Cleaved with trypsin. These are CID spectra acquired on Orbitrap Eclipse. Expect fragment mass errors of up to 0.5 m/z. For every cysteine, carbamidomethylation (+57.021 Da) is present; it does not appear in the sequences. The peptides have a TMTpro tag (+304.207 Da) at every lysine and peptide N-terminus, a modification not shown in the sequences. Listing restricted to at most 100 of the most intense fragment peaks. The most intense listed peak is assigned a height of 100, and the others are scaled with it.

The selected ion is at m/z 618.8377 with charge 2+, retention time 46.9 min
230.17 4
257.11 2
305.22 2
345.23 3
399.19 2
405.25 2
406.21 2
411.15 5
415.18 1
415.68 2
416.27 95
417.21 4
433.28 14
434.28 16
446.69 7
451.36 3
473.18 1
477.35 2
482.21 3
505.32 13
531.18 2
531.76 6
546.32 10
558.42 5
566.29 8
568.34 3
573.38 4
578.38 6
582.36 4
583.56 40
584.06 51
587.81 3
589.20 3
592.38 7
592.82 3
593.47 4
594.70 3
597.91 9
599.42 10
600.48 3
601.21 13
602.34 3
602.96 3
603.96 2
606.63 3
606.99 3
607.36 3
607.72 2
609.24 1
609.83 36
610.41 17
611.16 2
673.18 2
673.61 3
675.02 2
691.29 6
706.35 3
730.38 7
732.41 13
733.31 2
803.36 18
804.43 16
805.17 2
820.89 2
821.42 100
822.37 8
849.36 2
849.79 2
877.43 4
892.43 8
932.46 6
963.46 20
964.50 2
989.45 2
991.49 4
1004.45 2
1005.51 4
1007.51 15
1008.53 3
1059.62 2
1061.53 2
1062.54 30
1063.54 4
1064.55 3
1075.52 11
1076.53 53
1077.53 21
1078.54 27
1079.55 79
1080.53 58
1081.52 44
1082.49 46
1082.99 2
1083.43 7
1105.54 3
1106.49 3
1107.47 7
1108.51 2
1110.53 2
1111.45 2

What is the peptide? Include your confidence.
  QLCDAAVR (99%)

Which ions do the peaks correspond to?
345.23: y_3 | 405.25: a_1 | 416.27: y_4 | 417.21: y_4 iso1 | 433.28: b_1 | 546.32: b_2 | 609.83: precursor-H2O^2 | 691.29: y_6 | 706.35: b_3 | 803.36: b_4-H2O | 821.42: b_4 | 822.37: b_4 iso1 | 892.43: b_5 | 963.46: b_6 | 964.50: b_6 iso1 | 1062.54: b_7 | 1063.54: b_7 iso1

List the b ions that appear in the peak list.
b1, b2, b3, b4, b5, b6 and b7.